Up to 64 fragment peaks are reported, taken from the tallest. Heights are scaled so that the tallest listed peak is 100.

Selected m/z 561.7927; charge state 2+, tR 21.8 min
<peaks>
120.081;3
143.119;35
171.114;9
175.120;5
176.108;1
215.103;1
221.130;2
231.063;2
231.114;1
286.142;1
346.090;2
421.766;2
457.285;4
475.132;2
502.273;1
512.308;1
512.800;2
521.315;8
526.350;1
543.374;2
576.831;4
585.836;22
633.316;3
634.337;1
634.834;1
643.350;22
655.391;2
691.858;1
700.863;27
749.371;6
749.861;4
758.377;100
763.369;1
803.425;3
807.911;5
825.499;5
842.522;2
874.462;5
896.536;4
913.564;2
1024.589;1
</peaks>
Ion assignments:
  120.081 F immonium
  175.120 y1+
  221.130 a2+
  231.114 b2-H2O+
  502.273 y4+
  633.316 y5+
  749.371 b7+
  803.425 y7+
  874.462 y8+
Best candidate: FTAGLMQQAR
Confidence in the match: 90%
Other candidates: -
Formula: C48H79N15O14S; Calculated monoisotopic mass: 1121.5652 Da; Cleavages seen: 6 of 9; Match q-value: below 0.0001; Precursor neutral mass: 1121.571 Da; Order not fixed by the main ion series: F1-T2, G4-L5, Q8-A9
Apparently also in the isolation window: AVDDDEQAGIEIVRR, 3+, precursor 562.62. Ions: b2+ 171.114, b3+ 286.142, y4+ 543.374, y7+ 842.522, y8+ 913.564

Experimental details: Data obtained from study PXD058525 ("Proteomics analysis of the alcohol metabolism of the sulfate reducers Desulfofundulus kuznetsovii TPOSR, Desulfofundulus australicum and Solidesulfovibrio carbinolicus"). The protein sample was treated with trypsin for digestion. Acquired on Orbitrap Exploris 480 with HCD.